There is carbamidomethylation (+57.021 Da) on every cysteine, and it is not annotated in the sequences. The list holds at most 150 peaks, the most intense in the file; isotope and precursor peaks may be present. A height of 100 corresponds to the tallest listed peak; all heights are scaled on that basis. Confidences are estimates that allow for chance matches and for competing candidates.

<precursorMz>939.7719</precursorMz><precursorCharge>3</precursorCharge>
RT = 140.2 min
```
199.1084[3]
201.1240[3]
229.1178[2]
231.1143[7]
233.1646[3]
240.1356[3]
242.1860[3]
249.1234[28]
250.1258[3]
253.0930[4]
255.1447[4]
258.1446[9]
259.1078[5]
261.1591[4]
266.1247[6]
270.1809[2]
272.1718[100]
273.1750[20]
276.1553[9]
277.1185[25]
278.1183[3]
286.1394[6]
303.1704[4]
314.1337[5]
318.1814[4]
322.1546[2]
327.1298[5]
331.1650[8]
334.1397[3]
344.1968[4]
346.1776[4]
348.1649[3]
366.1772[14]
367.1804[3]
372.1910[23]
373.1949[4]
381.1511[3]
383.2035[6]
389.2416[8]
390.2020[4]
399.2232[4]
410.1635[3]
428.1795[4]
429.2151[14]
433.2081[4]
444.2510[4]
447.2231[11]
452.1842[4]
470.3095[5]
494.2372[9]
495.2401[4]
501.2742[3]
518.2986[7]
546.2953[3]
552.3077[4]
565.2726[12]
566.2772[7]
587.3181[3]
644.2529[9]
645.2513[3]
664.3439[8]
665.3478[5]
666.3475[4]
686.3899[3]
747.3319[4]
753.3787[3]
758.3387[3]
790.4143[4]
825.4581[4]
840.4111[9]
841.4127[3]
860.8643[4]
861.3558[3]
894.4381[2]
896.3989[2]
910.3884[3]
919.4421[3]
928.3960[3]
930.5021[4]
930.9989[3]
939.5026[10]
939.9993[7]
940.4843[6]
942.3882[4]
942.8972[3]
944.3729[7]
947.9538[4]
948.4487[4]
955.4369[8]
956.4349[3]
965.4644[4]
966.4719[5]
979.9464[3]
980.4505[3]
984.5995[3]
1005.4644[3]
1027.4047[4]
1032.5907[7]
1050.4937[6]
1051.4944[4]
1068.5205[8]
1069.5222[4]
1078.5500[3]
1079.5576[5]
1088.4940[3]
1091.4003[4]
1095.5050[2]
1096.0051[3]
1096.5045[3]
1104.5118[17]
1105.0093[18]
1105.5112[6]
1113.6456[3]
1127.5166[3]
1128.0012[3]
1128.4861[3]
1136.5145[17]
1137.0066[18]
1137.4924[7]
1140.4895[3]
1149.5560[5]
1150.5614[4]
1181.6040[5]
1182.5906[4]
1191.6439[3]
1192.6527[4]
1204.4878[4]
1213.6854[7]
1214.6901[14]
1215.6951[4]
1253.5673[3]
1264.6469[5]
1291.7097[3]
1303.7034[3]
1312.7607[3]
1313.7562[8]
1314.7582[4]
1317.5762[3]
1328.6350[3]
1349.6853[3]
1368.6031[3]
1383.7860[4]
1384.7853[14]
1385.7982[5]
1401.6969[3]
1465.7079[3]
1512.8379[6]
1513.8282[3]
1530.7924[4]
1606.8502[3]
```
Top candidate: EFLGVPTDSQDYHM[Oxidation]IIDSSNYIEK 99%
Molecular formula: C124H185N29O44S
Monoisotopic mass: 2816.2851 Da
Bond coverage: 15 of 23
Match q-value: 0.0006
Precursor neutral mass: 2816.294 Da
What each peak is: y2 276.16 | y3 389.24 | y4 552.31 | y6 753.38 | y7 840.41 | y8 955.44 | y9 1068.52 | y10 1181.60 | y11 1328.64 | y12 1465.71 | y16++ 979.95 | y19++ 1136.51 | b2 277.12 | b3 390.20 | b4 447.22 | b5 546.30 | y2-H2O 258.14 | y11-CH4SO 1264.65 | y12-CH4SO 1401.70 | y19-CH4SO++ 1104.51 | y19-H2O++ 1127.52 | y19-NH3++ 1128.00 | b2-H2O 259.11 | b3-H2O 372.19 | b4-H2O 429.22 | a2 249.12 | a5 518.30 | internal LGV 270.18 | internal PTD 314.13 | internal FLG 318.18 | internal PTDSQD 644.25 | a2 isotope 250.13 | b3-H2O isotope 373.19 | internal PTDSQD isotope 645.25 | y7 isotope 841.41 | y8 isotope 956.43 | y16++ isotope 980.45 | y9 isotope 1069.52 | y19-CH4SO++ isotope 1105.01 | y19-CH4SO++ 2nd isotope 1105.51 | y19++ isotope 1137.01

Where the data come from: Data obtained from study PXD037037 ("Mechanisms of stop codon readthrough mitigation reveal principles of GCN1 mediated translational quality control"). The study's record names Caenorhabditis elegans and Homo sapiens. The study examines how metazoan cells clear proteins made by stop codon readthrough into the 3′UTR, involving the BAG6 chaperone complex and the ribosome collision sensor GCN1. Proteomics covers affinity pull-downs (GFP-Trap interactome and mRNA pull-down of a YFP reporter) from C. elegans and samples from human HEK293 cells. The proteins were cleaved with trypsin. The peptide ions were fragmented by HCD; the mass spectrometer was Q Exactive HF.